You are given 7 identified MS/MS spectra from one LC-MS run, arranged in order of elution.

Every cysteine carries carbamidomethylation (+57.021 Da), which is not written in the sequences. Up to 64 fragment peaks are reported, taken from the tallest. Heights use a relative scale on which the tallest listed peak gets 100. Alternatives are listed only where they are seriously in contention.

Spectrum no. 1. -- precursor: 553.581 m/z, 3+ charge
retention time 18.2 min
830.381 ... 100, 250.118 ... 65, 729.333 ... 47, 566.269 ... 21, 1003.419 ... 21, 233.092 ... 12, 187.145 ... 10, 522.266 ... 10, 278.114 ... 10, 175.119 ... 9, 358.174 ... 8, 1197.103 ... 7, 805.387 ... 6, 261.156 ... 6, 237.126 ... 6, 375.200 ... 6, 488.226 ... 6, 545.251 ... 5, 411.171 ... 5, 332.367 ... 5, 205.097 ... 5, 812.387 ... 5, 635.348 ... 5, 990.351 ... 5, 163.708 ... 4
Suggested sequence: SNNHNNNDNLFNNK [very likely]
Labelled peaks: 261.156 = y2, 375.200 = y3, 522.266 = y4, 635.348 = y5, 729.333 = y12^2, 358.174 = y3-NH3

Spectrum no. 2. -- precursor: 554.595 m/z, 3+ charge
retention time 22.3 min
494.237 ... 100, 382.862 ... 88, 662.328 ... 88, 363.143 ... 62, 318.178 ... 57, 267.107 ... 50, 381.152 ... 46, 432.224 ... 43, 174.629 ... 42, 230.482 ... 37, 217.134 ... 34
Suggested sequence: HENLYTNNMINGNK [very likely]
Labelled peaks: 318.178 = y3, 432.224 = y4, 267.107 = b2, 381.152 = b3, 494.237 = b4, 363.143 = b3-H2O

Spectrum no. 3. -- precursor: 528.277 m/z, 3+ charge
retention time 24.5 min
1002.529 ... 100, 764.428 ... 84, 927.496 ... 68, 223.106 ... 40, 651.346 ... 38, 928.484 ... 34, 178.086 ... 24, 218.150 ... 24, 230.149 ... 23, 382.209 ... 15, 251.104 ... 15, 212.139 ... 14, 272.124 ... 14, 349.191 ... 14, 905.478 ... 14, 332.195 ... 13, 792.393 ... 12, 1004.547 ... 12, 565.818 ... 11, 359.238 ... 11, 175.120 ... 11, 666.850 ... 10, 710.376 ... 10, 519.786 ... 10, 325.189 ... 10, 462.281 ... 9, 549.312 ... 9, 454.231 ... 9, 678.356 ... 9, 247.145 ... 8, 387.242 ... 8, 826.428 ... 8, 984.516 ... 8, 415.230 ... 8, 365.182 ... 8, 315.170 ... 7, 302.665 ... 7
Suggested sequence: YSTTKPLNESLMAK [near certain]
Labelled peaks: 218.150 = y2, 349.191 = y3, 462.281 = y4, 549.312 = y5, 792.393 = y7, 1002.529 = y9, 565.818 = y10^2, 666.850 = y12^2, 710.376 = y13^2, 251.104 = b2, 678.356 = b6, 905.478 = b8, 984.516 = y9-H2O, 223.106 = a2, 325.189 = int PLN, 454.231 = int PLNE

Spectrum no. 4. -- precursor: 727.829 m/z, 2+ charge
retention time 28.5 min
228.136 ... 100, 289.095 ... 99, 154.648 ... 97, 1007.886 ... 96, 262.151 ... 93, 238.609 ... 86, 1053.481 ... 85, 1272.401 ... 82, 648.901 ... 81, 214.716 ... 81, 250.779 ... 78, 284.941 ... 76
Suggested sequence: CQICQQIFDSR [very likely]
Labelled peaks: 262.151 = y2, 1053.481 = y8, 289.095 = b2

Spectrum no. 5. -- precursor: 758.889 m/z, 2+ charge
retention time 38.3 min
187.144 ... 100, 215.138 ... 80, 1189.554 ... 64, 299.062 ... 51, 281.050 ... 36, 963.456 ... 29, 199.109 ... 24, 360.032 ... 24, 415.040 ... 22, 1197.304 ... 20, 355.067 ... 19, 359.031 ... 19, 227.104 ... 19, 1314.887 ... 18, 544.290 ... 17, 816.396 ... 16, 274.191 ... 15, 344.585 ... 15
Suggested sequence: TIIPEFSNAYSFK [very likely]
Labelled peaks: 816.396 = y7, 963.456 = y8, 1189.554 = y10, 215.138 = b2, 187.144 = a2, 199.109 = int PE-CO, 227.104 = int PE

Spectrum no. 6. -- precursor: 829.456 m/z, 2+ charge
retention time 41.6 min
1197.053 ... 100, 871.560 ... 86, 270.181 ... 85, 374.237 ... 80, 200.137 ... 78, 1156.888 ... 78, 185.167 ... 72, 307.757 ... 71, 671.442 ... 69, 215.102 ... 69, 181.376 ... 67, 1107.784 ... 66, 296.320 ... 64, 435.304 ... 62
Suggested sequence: VDEESNLSILALNLK [very likely]
Labelled peaks: 374.237 = y3, 671.442 = y6, 871.560 = y8, 215.102 = b2

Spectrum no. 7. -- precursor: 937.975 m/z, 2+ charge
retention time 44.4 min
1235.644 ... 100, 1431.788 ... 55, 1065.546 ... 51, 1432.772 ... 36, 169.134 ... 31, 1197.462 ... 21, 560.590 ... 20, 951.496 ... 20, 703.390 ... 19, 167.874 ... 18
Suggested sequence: EEANPVGLNTFMGNILR [very likely]
Labelled peaks: 703.390 = y6, 951.496 = y8, 1065.546 = y9, 1235.644 = y11, 1431.788 = y13

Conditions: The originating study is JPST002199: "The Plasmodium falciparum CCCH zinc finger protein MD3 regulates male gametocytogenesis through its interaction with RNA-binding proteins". Sample conditions: organism: Plasmodium falciparum. Proteins were subjected to digestion with trypsin. The fragmentation method was HCD.